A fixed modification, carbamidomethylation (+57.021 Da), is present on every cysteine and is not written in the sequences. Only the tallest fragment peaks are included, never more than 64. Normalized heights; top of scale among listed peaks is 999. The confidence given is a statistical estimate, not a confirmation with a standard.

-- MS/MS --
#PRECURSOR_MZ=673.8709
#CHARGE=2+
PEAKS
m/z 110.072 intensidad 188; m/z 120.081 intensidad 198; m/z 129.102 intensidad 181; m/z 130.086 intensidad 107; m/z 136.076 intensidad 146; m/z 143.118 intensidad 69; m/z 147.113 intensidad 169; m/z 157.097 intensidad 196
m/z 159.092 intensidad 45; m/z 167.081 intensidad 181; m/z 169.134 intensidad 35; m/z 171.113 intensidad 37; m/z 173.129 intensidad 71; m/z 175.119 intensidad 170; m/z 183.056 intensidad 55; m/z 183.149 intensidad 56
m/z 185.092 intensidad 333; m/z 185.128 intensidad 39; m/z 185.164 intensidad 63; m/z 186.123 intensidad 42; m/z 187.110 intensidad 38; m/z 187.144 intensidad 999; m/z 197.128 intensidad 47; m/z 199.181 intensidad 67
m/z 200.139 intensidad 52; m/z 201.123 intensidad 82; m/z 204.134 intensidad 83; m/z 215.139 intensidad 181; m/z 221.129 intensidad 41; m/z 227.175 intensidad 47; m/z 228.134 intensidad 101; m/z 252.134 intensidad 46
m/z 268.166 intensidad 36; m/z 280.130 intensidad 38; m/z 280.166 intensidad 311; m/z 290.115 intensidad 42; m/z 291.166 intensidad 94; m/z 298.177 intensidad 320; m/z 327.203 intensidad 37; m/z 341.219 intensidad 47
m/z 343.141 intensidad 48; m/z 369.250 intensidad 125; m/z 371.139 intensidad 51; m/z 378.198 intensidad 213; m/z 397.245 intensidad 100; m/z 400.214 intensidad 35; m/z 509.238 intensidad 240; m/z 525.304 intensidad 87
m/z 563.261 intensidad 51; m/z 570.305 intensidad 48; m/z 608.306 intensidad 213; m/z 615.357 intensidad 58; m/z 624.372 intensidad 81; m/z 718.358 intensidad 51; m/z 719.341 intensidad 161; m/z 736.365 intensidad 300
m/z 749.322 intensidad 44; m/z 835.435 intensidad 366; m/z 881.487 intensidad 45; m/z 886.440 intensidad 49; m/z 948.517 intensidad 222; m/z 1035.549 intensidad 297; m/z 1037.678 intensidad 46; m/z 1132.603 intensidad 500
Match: TLPSLVQVMSSGK (0.99)
Formula: C58H103N15O19S
Precursor error: -0.2 ppm
Bond coverage: 11 of 12
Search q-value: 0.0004
Residues whose order the peaks leave open: T1-L2
Peak labels: 129.102 y1-H2O, 130.086 y1-NH3, 147.113 y1, 157.097 int PS-CO, 167.081 int PS-H2O, 173.129 int SL-CO, 185.092 int PS, 186.123 y2-H2O, 187.110 y2-NH3, 187.144 a2, 197.128 b2-H2O, 200.139 int VQ-CO, 201.123 int SL, 204.134 y2, 215.139 b2, 228.134 int VQ, 280.166 int LPS-H2O, 291.166 y3, 298.177 int LPS, 327.203 int VQV, 341.219 int LVQ, 378.198 y4, 397.245 int PSLV, 509.238 y5, 525.304 int PSLVQ, 608.306 y6, 624.372 int PSLVQV, 718.358 y7-H2O, 719.341 y7-NH3, 736.365 y7, 835.435 y8, 948.517 y9, 1035.549 y10, 1132.603 y11

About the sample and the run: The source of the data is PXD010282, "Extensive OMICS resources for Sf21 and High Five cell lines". Species in the dataset: Spodoptera frugiperda and Trichoplusia ni. Experimental condition: strain: Sf21; material: cells; extract: tryptic peptides, high pH reversed-phase prefractionated; method: MaxQuant Andromeda peak list, HCD FTMS. Protease used: trypsin. Fragments with a clear isotope pattern were recalculated as singly charged ions.